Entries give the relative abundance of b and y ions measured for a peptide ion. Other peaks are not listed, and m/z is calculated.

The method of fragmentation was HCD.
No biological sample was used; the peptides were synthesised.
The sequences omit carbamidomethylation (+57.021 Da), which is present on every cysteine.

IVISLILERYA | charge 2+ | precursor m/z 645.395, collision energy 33
213.160 100 b2
253.118 7 y2
326.244 12 b3
409.219 18 y3
413.276 17 b4
526.360 9 b5
538.262 30 y4
651.346 63 y5
764.430 70 y6
877.514 32 y7
964.546 86 y8
1037.672 2 b9
1077.630 83 y9
1176.699 5 y10

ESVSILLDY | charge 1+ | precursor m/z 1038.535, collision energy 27
182.081 8 y1
217.082 8 b2
297.108 47 y2
316.150 28 b3
403.182 61 b4
410.192 28 y3
516.266 100 b5
523.276 42 y4
629.350 97 b6
636.360 14 y5
723.392 6 y6
742.435 25 b7
857.461 19 b8

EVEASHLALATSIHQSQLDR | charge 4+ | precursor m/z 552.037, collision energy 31
175.119 42 y1
229.118 29 b2
290.146 8 y2
358.161 4 b3
373.693 2 y6^2
395.539 4 y10^3
403.230 12 y3
419.209 2 b8^2
442.223 100 y7^2
498.765 21 y8^2
511.269 4 b10^2
531.289 12 y4
542.281 39 y9^2
563.973 44 y15^3
592.805 89 y10^2
592.983 37 y16^3
616.662 58 y17^3
618.321 62 y5
628.323 96 y11^2
659.676 87 y18^3
684.865 56 y12^2
692.699 6 y19^3
720.384 86 y13^2
746.379 80 y6
776.926 50 y14^2
794.410 4 b15^2
837.410 2 b8
845.455 5 y15^2
883.438 62 y7
888.971 2 y16^2
996.522 8 y8
1083.554 10 y9
1184.602 6 y10
1255.639 5 y11

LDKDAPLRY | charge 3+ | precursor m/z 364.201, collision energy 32
182.081 18 y1
229.118 5 b2
274.663 27 y4^2
310.182 15 y5^2
338.182 25 y2
431.743 4 y7^2
451.266 81 y3
472.240 16 b4
489.256 3 y8^2
543.277 12 b5
548.319 100 y4
619.356 74 y5
734.383 72 y6

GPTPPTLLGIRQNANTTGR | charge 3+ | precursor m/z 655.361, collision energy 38
155.081 17 b2
175.119 8 y1
232.140 2 y2
256.129 7 b3
333.188 2 y3
434.236 3 y4
509.263 2 y9^2
548.279 3 y5
565.805 2 y10^2
594.316 16 y11^2
619.316 3 y6
650.858 21 y12^2
707.400 21 y13^2
733.359 3 y7
757.924 37 y14^2
806.450 100 y15^2
854.976 60 y16^2
861.417 6 y8
905.500 13 y17^2

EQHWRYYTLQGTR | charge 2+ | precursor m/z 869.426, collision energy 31
175.119 33 y1
333.188 10 y3
395.167 34 b3
672.346 11 y10^2
675.378 17 y6
737.348 10 b5
740.876 13 y11^2
804.905 100 y12^2
1001.505 36 y8
1277.606 20 b9
1405.665 12 b10
1563.734 12 b12

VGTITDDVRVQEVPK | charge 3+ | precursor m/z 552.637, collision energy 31
147.113 15 y1
157.097 16 b2
244.166 100 y2
258.145 14 b3
343.234 12 y3
472.277 1 y4
477.790 48 y8^2
535.304 8 y9^2
592.817 10 y10^2
600.335 1 y5
643.341 76 y11^2
657.338 1 b12^2
699.404 2 y6
699.883 25 y12^2
750.407 22 y13^2
778.918 55 y14^2
954.573 2 y8
1184.627 1 y10
1285.675 4 y11
1313.670 11 b12

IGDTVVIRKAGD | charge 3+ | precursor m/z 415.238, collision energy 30
134.045 7 y1
171.113 25 b2
191.066 3 y2
379.730 15 y7^2
390.198 4 y4
429.264 18 y8^2
479.788 30 y9^2
537.301 11 y10^2
546.299 13 y5
565.812 100 y11^2
659.383 49 y6
758.452 62 y7
857.520 14 y8
958.568 4 y9

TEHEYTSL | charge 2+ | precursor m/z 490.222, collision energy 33
110.071 47 immonium H
132.102 100 y1
219.134 80 y2
231.098 6 b2
368.156 50 b3
497.199 89 b4
660.262 48 b5
761.310 21 b6
848.342 14 b7